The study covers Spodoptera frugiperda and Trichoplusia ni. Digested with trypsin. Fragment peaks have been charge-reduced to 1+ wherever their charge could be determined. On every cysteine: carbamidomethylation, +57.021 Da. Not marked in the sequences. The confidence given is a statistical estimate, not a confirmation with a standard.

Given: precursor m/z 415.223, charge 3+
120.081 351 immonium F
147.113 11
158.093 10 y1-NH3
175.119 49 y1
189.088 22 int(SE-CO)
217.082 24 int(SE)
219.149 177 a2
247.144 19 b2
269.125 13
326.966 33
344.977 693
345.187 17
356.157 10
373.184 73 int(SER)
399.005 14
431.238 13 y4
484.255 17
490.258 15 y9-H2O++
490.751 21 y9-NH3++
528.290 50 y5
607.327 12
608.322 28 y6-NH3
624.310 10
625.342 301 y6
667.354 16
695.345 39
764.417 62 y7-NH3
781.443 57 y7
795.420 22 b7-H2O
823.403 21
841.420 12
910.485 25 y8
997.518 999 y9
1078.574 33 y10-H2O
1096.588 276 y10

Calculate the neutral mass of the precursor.
1242.647 Da, the result of (m/z minus 1.00728) times 3.

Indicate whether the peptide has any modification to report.
No modifications to list.

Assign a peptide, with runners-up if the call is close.
FVSERPPGAQR
Estimated confidence: very high, 99%
Runners-up: none in contention

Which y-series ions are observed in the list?
y1, y4, y5, y6, y7, y8, y9 and y10.

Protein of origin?
SFRICE_006398 (SFRICE_006398, A0A2H1W2I5, Spodoptera frugiperda), residues 371 to 381 (not unique: other genes encoding it, 3).